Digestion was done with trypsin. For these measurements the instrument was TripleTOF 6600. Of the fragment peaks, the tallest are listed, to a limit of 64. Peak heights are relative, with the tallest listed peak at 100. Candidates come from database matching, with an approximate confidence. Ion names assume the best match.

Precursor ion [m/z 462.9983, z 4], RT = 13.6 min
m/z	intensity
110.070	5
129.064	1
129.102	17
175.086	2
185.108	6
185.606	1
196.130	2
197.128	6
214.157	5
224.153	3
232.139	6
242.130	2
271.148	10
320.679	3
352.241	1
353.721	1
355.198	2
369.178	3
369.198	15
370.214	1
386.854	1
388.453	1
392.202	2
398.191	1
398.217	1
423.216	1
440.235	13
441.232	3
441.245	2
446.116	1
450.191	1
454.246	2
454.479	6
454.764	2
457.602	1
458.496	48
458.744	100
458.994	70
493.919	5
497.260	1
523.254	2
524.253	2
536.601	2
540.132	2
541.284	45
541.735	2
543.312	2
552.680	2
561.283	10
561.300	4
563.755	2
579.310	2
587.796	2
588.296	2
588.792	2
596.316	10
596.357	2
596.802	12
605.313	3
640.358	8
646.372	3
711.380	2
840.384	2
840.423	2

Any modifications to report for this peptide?
No, there is none to report.

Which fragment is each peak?
110.070 [imm. H], 185.108 [y3^2+], 185.606 [y3^2+ 13C], 214.157 [a2], 232.139 [y2], 271.148 [y5^2+], 320.679 [y6^2+], 352.241 [b3-H2O], 353.721 [b6-H2O^2+], 355.198 [KPE internal], 369.198 [y3], 423.216 [y4-NH3], 440.235 [y4], 441.232 [y4 13C], 441.245 [y4 13C], 458.496 [precursor-H2O^4+], 458.744 [precursor-NH3^4+], 458.994 [precursor-NH3^4+ 13C], 493.919 [y14^3+], 523.254 [y5-H2O], 524.253 [y5-NH3], 536.601 [y15^3+], 541.284 [y5], 561.283 [b10-NH3^2+], 579.310 [b5-NH3], 596.316 [b11-H2O^2+], 596.357 [b5], 596.802 [b11-NH3^2+], 605.313 [b11^2+], 640.358 [y6], 711.380 [y7]

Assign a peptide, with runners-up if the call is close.
  QLKPEKGENNAVTAHGR 99%

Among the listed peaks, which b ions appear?
b5 and b11.

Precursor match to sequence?
Referenced to the computed m/z of 462.9973, the error is +2.1 ppm.